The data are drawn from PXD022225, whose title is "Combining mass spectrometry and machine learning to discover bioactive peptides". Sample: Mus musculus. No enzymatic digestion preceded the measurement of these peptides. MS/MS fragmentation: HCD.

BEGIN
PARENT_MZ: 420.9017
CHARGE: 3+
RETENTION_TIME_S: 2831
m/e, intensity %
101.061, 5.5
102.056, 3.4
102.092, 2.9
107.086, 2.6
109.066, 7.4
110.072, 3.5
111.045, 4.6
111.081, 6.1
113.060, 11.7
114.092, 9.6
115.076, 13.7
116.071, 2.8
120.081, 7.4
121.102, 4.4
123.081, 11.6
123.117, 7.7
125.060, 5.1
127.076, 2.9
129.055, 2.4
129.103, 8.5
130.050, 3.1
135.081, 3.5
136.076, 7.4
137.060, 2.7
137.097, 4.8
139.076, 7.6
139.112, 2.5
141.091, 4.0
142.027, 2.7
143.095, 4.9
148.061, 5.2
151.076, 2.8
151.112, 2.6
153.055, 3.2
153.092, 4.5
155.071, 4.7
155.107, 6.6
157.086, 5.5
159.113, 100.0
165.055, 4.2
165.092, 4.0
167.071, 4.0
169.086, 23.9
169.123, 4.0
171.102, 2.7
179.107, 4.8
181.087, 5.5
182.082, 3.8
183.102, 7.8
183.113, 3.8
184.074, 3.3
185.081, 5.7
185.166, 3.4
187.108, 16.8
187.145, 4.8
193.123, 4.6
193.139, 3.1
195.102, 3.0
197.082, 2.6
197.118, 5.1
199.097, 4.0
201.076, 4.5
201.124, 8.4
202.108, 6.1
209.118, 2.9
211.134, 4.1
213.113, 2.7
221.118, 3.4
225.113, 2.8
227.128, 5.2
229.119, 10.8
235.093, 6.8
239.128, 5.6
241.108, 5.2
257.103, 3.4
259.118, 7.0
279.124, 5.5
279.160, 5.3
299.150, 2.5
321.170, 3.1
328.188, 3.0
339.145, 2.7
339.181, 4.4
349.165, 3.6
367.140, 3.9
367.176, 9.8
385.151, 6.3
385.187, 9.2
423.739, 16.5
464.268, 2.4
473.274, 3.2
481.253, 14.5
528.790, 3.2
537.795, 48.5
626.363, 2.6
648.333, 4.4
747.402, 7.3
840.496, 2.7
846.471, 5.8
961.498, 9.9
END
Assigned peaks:
148.061,y1 +E
235.093,y2 +S
648.333,y5 +RKE
747.402,y6 +V
846.471,y7 +V
423.739,y7 2+
961.498,y8 +D
481.253,y8 2+
321.170,y8 3+
537.795,y9 2+ +L
187.108,b2 +SV
130.050,y1-H2O
528.790,y9-H2O 2+
159.113,a2
328.188,int(VLD)
102.056,immonium E
Peptide call: SVLDVVRKESE
Probability: 0.99
Mods: none | Elemental formula: C53H93N15O20 | Intensity explained: 37% | Observed mass: 1259.683 Da | Order not shown by the fragments: S1-V2, R7-E9